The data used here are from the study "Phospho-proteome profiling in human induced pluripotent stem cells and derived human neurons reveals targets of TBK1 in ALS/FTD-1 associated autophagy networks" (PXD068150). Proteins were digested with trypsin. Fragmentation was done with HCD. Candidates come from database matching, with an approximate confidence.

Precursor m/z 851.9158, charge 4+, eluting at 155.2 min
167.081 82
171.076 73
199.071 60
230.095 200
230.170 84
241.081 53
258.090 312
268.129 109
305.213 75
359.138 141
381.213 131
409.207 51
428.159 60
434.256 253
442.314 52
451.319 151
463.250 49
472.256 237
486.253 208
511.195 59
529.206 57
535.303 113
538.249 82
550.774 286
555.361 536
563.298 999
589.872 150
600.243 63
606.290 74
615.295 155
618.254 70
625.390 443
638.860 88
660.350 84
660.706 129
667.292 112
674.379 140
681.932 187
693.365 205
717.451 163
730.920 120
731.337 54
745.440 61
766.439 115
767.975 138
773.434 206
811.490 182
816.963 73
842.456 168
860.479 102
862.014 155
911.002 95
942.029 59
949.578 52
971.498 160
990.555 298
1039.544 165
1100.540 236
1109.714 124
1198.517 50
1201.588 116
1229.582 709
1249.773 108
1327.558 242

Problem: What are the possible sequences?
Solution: {"[+304.2071]-EEPLS[+79.9663]EEEPC[+57.0215]TSTAIAS[+79.9663]PEK[+304.2071]K[+304.2071]": 0.99}

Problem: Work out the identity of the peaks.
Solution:
mz,ion
563.30,b2+
1229.58,b8-H3PO4+
555.36,y4++
625.39,y6-H3PO4++
258.09,PC[+57.0215] internal
990.56,y13-H3PO4++
434.26,b1+
1327.56,b8+
1100.54,b7-H3PO4+
773.43,b4+
693.37,y13+++
230.10,PC[+57.0215]-CO internal
681.93,y7-H3PO4++
811.49,y10-H3PO4++
842.46,b5-H3PO4+
1039.54,y13++
717.45,y8-H3PO4++
971.50,b6-H3PO4+
862.01,y11-H3PO4++
451.32,y1+
589.87,y5-H3PO4++
359.14,PC[+57.0215]T internal
674.38,y6++
767.98,y9-H3PO4++
1109.71,y4+
730.92,y7++
766.44,y8++
535.30,a2+
1249.77,y6-H3PO4+
860.48,y10++
911.00,y11++
638.86,y5++
660.35,b3+
305.21,cleaved tag
816.96,y9++
618.25,PC[+57.0215]TSTA internal
745.44,a4+
942.03,y12-H3PO4++
442.31,y2++
1198.52,b7+